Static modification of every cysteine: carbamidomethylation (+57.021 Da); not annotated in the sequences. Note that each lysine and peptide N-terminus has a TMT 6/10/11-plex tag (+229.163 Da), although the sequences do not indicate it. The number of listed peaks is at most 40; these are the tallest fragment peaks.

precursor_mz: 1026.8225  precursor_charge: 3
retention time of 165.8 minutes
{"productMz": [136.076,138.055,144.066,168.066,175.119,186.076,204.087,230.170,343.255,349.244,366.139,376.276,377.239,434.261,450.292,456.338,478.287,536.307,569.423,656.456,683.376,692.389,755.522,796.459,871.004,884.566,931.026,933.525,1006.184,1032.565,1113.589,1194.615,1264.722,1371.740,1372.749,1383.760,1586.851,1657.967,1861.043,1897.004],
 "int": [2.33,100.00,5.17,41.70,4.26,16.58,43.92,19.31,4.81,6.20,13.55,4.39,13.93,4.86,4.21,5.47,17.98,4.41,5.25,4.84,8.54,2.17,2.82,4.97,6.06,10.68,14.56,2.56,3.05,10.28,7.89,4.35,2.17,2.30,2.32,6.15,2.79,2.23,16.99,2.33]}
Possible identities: {"FTPPVVN[Glycan:HexNAc3Hex5]VTWLR via the M+1 peak": 0.90}
PTMs: an N-glycan of composition HexNAc3Hex5 on N7
Monoisotopic mass: 3076.4577 Da
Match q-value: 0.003
From protein: HLA class II histocompatibility antigen, DR alpha chain (HLA-DRA, P01903)
Position in protein: 137-148
Organism: Homo sapiens
Matched peaks:
138.055 ox HexNAc fragment
144.066 ox HexNAc fragment
168.066 ox HexNAc-2H2O
175.119 y1
186.076 ox HexNAc-H2O
204.087 ox HexNAc
230.170 intact tag
349.244 a1
366.139 ox HexHexNAc
377.239 b1
450.292 a2
478.287 b2
931.026 Y1++
1032.565 Y2++
1113.589 Y3++
1194.615 Y4++
1264.722 y11-NH3
1657.967 Y0
1861.043 Y1

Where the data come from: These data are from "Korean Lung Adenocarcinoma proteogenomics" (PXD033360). Sample organism: Homo sapiens. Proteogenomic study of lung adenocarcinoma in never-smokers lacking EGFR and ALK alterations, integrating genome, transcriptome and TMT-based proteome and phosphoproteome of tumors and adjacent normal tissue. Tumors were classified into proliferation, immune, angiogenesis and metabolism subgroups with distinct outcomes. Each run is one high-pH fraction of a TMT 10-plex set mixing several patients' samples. Sample details: material: lung tissue; clinical group: never-smoker lung adenocarcinoma without EGFR or ALK alteration; extract: tryptic peptides, high-pH reversed-phase fraction, global proteome; fraction: 19. The proteins underwent trypsin digestion. Recorded with HCD fragmentation (instrument: Q Exactive).